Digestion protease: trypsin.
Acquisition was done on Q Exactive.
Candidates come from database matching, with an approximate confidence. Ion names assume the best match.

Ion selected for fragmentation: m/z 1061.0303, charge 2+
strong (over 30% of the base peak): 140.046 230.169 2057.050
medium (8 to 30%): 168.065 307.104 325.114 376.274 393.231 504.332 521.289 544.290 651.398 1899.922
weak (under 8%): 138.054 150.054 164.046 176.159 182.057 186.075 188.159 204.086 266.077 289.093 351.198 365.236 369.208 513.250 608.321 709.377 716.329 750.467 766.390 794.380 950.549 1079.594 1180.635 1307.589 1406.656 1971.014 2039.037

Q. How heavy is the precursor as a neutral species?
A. 2120.046 Da, where the mass equals 2 times (m/z − 1.00728).

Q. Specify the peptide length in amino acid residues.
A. A total of 14 residues.

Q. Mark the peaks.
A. 376.274 -> y(1) +K[+229.1629], 504.332 -> y(2) +Q, 651.398 -> y(3) +F, 750.467 -> y(4) +V, 950.549 -> y(6) +AE, 1079.594 -> y(7) +E, 1180.635 -> y(8) +T, 393.231 -> b(1) +[+229.1629]-Y, 521.289 -> b(2) +Q, 608.321 -> b(3) +S, 794.380 -> b(5) +GE, 1307.589 -> b(10)-CH4SO, 1406.656 -> b(11)-CH4SO, 365.236 -> a(1), 766.390 -> a(5), 230.169 -> cleaved tag

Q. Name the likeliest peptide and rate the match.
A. [+229.1629]-YQSGEM[+15.9949]TEAEVFQK[+229.1629] 99%